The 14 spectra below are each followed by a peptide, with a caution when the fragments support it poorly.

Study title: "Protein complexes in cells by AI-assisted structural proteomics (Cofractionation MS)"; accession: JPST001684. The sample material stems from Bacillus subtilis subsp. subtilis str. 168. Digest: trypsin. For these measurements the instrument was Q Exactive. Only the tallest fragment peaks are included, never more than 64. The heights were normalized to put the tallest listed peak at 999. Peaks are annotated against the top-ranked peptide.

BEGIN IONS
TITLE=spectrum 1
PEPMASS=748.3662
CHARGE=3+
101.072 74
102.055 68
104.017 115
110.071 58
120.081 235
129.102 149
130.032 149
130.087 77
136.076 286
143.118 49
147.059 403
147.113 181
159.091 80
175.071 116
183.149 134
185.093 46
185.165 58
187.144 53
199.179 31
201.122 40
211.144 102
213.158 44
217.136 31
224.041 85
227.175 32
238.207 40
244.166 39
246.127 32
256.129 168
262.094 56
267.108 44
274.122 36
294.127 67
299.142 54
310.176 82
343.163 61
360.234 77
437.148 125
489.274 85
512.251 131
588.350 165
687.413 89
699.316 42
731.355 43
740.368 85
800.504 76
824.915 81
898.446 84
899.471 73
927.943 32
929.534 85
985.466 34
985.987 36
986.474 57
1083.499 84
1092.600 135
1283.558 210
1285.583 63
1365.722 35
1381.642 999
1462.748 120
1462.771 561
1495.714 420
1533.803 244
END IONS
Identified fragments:
y1: 147.113
y3: 360.234
y4: 489.274
y5: 588.350
y6: 687.413
y7: 800.504
y8: 929.534
y9: 1092.600
y11: 1365.722
y12: 1462.771
y13: 1533.803
y14^2: 824.915
y15^2: 898.446
y16^2: 985.466
b2: 175.071
y1-H2O: 129.102
y1-NH3: 130.087
b3-H2O: 256.129
internal C[+71.0371]FD: 437.148
imm E: 102.055
imm F: 120.081
imm Y: 136.076
imm W: 159.091
Plausible peptides:
#1 SSVC[+71.0371]FDAPSWYELVVEGRK (90%)
Neutral mass: 2242.077 Da

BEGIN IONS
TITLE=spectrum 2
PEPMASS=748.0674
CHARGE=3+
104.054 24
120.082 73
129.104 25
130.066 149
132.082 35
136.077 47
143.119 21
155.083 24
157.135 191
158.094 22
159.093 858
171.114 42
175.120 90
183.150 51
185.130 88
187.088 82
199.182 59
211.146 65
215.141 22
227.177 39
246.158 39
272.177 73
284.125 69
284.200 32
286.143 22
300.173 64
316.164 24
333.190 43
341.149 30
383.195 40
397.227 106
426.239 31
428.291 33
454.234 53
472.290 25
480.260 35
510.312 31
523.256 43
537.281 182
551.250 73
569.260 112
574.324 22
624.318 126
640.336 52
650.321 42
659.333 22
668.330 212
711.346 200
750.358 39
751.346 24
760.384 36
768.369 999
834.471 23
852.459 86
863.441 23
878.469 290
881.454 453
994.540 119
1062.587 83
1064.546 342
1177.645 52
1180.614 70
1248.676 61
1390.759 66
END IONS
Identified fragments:
y1: 175.120
y2: 246.158
y3: 333.190
y4: 480.260
y5: 537.281
y6: 624.318
y7: 711.346
y8: 768.369
y9: 881.454
y10: 994.540
y11: 1180.614
y13: 1390.759
b2: 185.130
b9: 852.459
b11: 1062.587
b12: 1248.676
y1-NH3: 158.094
y3-NH3: 316.164
y8-H2O: 750.358
y8-NH3: 751.346
y9-H2O: 863.441
a2: 157.135
internal GI-CO: 143.119
internal PG: 155.083
internal GI: 171.114
internal IP-CO: 183.150
internal LL-CO: 199.182
internal IP: 211.146
internal LL: 227.177
internal IW-CO: 272.177
internal PGE: 284.125
internal LLG: 284.200
internal GID: 286.143
internal IW: 300.173
internal PGEG: 341.149
internal PIW: 397.227
internal PGEGI: 454.234
internal PIWL: 510.312
internal PGEGID: 569.260
imm F: 120.082
imm W: 159.093
Plausible peptides:
#1 AIPGEGIDVPIWLLGSSGFSAR (99%)
Mods: none
Calculated monoisotopic mass: 2241.1794 Da
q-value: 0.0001
Neutral mass: 2241.180 Da

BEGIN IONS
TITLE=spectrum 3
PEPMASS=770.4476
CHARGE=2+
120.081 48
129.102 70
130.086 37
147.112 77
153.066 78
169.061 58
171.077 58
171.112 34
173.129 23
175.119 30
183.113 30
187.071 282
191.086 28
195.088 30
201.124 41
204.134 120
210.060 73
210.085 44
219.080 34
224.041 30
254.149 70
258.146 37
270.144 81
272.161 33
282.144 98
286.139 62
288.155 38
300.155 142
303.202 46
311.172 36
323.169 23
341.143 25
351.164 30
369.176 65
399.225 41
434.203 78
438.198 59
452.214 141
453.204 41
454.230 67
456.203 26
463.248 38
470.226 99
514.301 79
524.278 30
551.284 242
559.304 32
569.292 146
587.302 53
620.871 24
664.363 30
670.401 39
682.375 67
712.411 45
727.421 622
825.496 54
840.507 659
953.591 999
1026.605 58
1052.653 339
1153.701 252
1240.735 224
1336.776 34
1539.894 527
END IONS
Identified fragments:
y1: 147.112
y2: 204.134
y3: 303.202
y5: 514.301
y6: 670.401
y7: 727.421
y8: 840.507
y9: 953.591
y10: 1052.653
y11: 1153.701
y12: 1240.735
y12^2: 620.871
b2: 187.071
b3: 300.155
b6: 587.302
b10: 1026.605
y1-H2O: 129.102
y1-NH3: 130.086
b2-H2O: 169.061
b3-H2O: 282.144
b4-H2O: 369.176
b5-H2O: 470.226
b6-H2O: 569.292
b7-H2O: 682.375
a3: 272.161
p: 1539.894
internal GL: 171.112
internal LS-CO: 173.129
internal LS-H2O: 183.113
internal LS: 201.124
internal GLS: 258.146
internal STV-H2O: 270.144
internal STV: 288.155
internal PNV: 311.172
Plausible peptides:
#1 EGLSTVIIGRPNVGK (99%)
Mods: none
Calculated monoisotopic mass: 1538.8780 Da
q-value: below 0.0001
Neutral mass: 1538.881 Da

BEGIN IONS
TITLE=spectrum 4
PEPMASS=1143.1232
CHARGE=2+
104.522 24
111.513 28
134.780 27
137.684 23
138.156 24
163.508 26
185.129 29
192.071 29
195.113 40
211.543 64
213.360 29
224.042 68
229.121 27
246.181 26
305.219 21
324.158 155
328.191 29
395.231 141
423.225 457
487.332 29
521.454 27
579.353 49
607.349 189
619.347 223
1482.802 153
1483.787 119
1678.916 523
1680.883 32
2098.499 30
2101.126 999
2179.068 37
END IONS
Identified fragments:
y2: 246.181
y4: 487.332
y13: 1482.802
y15: 1678.916
y19: 2101.126
b2: 185.129
b6: 607.349
a6: 579.353
internal PP: 195.113
internal EV: 229.121
internal PPE: 324.158
internal PPEV: 423.225
internal PPEVPV: 619.347
Plausible peptides:
#1 LAPPEVPVPQDVAEQVEIQVK (90%)
Mods: none
Calculated monoisotopic mass: 2284.2315 Da
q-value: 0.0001
Neutral mass: 2284.232 Da

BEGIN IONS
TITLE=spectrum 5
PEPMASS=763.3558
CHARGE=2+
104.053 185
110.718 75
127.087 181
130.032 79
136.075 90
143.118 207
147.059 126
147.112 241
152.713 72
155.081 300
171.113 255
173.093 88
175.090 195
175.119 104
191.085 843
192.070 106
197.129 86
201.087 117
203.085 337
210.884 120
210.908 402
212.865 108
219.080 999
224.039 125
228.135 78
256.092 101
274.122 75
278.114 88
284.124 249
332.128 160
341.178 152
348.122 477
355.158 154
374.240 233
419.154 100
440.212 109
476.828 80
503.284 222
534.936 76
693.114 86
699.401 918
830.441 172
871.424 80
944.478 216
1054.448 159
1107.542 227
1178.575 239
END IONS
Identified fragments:
y1: 147.112
y3: 374.240
y4: 503.284
y6: 699.401
y7: 830.441
y8: 944.478
y9: 1107.542
y10: 1178.575
b2: 219.080
b3: 348.122
b4: 419.154
b2-CH4SO: 155.081
b3-CH4SO: 284.124
b4-CH4SO: 355.158
a2: 191.085
internal AE-CO: 173.093
internal PV: 197.129
internal AE: 201.087
internal NI: 228.135
internal YN: 278.114
internal PVEN: 440.212
imm M: 104.053
imm Y: 136.075
Plausible peptides:
#1 M(ox)AEAYNMPVENIK (99%)
Mods: oxidation on M1
Calculated monoisotopic mass: 1524.6953 Da
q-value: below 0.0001
Neutral mass: 1524.697 Da

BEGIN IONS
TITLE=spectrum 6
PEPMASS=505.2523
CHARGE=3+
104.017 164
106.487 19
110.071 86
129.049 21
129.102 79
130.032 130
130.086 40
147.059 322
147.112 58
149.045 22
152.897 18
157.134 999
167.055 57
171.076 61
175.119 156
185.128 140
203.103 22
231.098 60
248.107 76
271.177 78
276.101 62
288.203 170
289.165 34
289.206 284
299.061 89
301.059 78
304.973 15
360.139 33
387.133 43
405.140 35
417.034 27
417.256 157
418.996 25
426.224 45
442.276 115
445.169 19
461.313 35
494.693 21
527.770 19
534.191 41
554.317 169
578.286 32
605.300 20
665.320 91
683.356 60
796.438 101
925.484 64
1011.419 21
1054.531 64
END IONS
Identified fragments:
y1: 147.112
y4: 417.256
y5: 554.317
y6: 683.356
y7: 796.438
y8: 925.484
y9: 1054.531
y9^2: 527.770
y10^2: 578.286
y11^2: 665.320
b2: 185.128
y1-H2O: 129.102
y1-NH3: 130.086
a2: 157.134
internal TE-CO: 203.103
internal TE: 231.098
internal C[+71.0371]T-CO: 248.107
internal C[+71.0371]T: 276.101
internal TEE: 360.139
internal C[+71.0371]TE-H2O: 387.133
internal C[+71.0371]TE: 405.140
imm H: 110.071
Plausible peptides:
#1 AIC[+71.0371]TEELEHGGRK (90%)
Neutral mass: 1512.735 Da

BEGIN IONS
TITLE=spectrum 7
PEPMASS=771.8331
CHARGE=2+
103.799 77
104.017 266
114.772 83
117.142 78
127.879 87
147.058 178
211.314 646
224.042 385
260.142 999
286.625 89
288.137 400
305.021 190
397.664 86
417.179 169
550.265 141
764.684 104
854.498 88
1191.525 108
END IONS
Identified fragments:
y4: 550.265
b2: 288.137
b3: 417.179
y10-CH4SO: 1191.525
a1: 147.058
a2: 260.142
Plausible peptides:
#1 C[+71.0371]LEESM[+15.9949]NVIM[+15.9949]DR (90%)
Neutral mass: 1541.652 Da

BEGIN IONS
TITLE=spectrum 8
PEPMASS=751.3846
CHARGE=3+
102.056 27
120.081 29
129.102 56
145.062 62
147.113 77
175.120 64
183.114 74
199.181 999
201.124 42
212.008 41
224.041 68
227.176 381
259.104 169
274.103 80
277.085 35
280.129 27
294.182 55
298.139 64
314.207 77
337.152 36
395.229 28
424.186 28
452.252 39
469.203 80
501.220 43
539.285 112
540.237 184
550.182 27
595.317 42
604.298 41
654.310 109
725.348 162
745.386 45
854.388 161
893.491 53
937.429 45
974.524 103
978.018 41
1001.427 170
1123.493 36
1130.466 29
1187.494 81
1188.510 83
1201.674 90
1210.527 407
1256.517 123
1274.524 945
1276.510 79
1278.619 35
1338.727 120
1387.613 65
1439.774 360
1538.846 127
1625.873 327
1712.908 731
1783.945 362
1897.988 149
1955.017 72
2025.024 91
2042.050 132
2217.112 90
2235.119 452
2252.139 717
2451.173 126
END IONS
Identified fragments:
y1: 175.120
y9: 974.524
y11: 1201.674
y12: 1338.727
y13: 1439.774
y14: 1538.846
y15: 1625.873
y16: 1712.908
y17: 1783.945
y18: 1897.988
y19: 1955.017
y19^2: 978.018
y20: 2042.050
b3: 298.139
b5: 469.203
b6: 540.237
b12^2: 604.298
b13: 1278.619
y20-NH3: 2025.024
b3-H2O: 280.129
b4-H2O: 337.152
a2: 183.114
p-H2O^3: 745.386
p: 2252.139
internal SGN: 259.104
internal SII: 314.207
Plausible peptides:
#1 (pyro)-QVSGNASSVTHRAPSSQSSIIR (99%)
Mods: cyclisation to pyroglutamate on the N-terminus
Calculated monoisotopic mass: 2251.1305 Da
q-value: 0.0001
Neutral mass: 2251.132 Da

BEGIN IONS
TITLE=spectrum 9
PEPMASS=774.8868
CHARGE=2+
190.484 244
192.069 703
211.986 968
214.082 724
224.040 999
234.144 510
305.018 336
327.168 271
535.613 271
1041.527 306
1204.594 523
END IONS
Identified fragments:
y2: 234.144
y9: 1041.527
y10: 1204.594
b3-H2O: 214.082
b4-H2O: 327.168
Plausible peptides:
#1 GSSLYSDQQHLVSK (60%)
Neutral mass: 1547.759 Da

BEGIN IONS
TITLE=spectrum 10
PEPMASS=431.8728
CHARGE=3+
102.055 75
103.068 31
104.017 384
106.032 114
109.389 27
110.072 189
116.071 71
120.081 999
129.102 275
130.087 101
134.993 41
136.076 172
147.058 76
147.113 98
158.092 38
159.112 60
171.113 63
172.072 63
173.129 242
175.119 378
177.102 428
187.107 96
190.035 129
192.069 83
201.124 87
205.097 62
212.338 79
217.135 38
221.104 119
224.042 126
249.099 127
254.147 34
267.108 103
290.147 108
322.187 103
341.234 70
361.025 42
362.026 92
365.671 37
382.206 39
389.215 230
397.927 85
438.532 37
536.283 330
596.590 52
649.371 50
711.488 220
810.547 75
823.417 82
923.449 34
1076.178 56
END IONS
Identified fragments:
y1: 175.119
y2: 290.147
y3: 389.215
y4: 536.283
y5: 649.371
y6: 823.417
b2: 205.097
y1-NH3: 158.092
a2: 177.102
internal EH-H2O: 249.099
internal EH: 267.108
imm E: 102.055
imm H: 110.072
imm F: 120.081
Plausible peptides:
#1 GFEHC[+71.0371]IFVDR (90%)
Neutral mass: 1292.597 Da

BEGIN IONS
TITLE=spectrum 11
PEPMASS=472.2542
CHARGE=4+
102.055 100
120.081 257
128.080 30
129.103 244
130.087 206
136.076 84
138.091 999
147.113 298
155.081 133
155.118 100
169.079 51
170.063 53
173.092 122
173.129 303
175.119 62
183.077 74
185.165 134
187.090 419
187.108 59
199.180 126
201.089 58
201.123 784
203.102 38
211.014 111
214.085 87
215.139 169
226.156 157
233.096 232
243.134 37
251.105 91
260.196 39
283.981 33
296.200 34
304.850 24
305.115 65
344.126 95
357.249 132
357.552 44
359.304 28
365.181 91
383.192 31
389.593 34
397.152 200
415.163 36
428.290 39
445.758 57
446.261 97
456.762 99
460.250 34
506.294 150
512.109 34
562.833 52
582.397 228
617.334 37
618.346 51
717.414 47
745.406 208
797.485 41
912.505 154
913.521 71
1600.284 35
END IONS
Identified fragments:
y1: 147.113
y2^2: 138.091
y6: 618.346
b2: 203.102
y1-H2O: 129.103
y1-NH3: 130.087
y3-NH3^2: 173.092
imm E: 102.055
imm Y: 136.076
Plausible peptides:
#1 TTTTTLIYEMLKAGSQK (90%)
Mods: none
Calculated monoisotopic mass: 1884.9867 Da
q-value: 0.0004
Neutral mass: 1884.988 Da

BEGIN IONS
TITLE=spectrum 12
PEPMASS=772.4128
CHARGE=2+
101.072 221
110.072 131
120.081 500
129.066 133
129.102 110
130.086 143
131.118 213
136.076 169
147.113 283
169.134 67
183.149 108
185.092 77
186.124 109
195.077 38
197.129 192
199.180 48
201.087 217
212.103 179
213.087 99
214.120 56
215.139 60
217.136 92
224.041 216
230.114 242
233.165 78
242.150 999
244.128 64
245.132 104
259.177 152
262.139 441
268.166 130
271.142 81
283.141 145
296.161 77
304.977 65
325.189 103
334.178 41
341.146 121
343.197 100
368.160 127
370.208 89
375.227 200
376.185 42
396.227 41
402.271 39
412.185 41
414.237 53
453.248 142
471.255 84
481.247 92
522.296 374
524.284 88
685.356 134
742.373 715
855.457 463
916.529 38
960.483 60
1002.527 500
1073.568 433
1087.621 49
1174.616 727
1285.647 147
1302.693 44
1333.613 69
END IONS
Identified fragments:
y1: 147.113
y2: 262.139
y3: 375.227
y4: 522.296
y5: 685.356
y6: 742.373
y7: 855.457
y8: 1002.527
y9: 1073.568
y10: 1174.616
b2: 129.066
b3: 242.150
b4: 370.208
b5: 471.255
y1-H2O: 129.102
y1-NH3: 130.086
y2-H2O: 244.128
y11-NH3: 1285.647
b5-H2O: 453.248
b6-H2O: 524.284
a2: 101.072
internal QT-H2O: 212.103
internal QT: 230.114
internal LQT-H2O: 325.189
internal IGY: 334.178
internal LQT: 343.197
internal GYF: 368.160
internal FLD: 376.185
internal ALQT: 414.237
internal FIGY: 481.247
imm F: 120.081
imm Y: 136.076
Plausible peptides:
#1 GALQTAFIGYFLDK (99%)
Mods: none
Calculated monoisotopic mass: 1542.8082 Da
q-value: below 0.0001
Neutral mass: 1542.811 Da

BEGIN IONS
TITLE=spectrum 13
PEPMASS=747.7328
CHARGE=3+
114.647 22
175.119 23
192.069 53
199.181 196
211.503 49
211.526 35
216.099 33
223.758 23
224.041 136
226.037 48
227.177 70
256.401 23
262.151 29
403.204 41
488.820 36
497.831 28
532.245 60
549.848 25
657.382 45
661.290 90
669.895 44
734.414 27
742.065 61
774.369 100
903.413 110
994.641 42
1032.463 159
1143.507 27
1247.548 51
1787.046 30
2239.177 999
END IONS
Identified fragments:
y1: 175.119
y3: 403.204
y4: 532.245
y5: 661.290
y6: 774.369
y7: 903.413
y8: 1032.463
y10: 1247.548
b2: 227.177
b9: 994.641
b9^2: 497.831
b12^2: 669.895
b13^2: 734.414
y9-NH3: 1143.507
b9-H2O^2: 488.820
a2: 199.181
p-NH3^3: 742.065
internal SQ: 216.099
Plausible peptides:
#1 LITRKPITASQEELEENNR (99%)
Mods: none
Calculated monoisotopic mass: 2240.1761 Da
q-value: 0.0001
Neutral mass: 2240.177 Da

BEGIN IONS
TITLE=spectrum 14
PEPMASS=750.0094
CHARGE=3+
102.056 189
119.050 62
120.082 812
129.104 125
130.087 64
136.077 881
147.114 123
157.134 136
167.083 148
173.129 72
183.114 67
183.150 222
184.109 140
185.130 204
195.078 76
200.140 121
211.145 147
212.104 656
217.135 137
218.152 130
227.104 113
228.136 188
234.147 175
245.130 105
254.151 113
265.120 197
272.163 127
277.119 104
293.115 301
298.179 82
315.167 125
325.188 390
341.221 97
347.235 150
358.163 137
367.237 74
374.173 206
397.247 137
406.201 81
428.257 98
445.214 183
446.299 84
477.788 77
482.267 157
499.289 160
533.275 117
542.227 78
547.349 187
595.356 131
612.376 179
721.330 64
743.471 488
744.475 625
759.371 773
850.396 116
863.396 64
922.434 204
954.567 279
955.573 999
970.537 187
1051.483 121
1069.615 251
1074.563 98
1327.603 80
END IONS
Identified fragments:
y1: 147.114
y2: 218.152
y4: 533.275
y6: 759.371
y7: 922.434
y8: 1051.483
y10: 1327.603
b2: 293.115
b3: 406.201
b7: 850.396
y1-H2O: 129.104
y1-NH3: 130.087
y2-H2O: 200.140
a2: 265.120
internal PFE: 374.173
internal APFE: 445.214
internal PEWE: 542.227
internal PFEAFE: 721.330
imm E: 102.056
imm F: 120.082
imm Y: 136.077
Plausible peptides:
#1 YELAPFEAFEEYPEWEAK (99%)
Mods: none
Calculated monoisotopic mass: 2247.0048 Da
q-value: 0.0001
Neutral mass: 2247.006 Da